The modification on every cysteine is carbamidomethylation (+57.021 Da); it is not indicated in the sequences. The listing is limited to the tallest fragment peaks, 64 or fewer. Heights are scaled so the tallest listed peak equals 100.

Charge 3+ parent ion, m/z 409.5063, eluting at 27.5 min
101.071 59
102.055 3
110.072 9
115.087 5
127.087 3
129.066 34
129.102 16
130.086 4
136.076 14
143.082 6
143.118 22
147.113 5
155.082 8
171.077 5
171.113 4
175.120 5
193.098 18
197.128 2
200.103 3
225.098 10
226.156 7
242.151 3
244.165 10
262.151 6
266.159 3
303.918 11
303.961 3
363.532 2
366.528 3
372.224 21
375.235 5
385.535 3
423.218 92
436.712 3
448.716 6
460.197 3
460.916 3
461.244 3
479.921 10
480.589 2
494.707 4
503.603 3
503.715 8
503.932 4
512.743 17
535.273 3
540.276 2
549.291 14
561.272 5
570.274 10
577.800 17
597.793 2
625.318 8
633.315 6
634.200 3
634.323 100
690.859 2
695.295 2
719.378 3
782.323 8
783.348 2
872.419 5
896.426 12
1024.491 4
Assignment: GYSHSCCLSR, probability 0.90
Modified residues: only the fixed ones; Calculated monoisotopic mass: 1225.4968 Da; Backbone bonds with an ion: 8 of 9; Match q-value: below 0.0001; Protein match: Dipeptidyl peptidase 8 (Dpp8, Q80YA7); Protein positions: 564-573; Organism: Mus musculus; Precursor neutral mass: 1225.497 Da
What each peak is: a(2) (193.10), imm Y (136.08), imm H (110.07), y(6) (782.32), y(8)++ (503.72), y(2) (262.15), y(3) (375.24), y(1) (175.12), y(8)-H2O++ (494.71), y(7)++ (460.20), y(4) (535.27), y(5) (695.30)

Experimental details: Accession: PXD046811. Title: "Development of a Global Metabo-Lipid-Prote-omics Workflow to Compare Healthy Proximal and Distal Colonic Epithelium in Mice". Sample species: Mus musculus. Sample details: genotype: wild type; health: healthy. Proteins were digested with trypsin. Spectra were acquired by HCD fragmentation; the instrument was Q Exactive HF-X.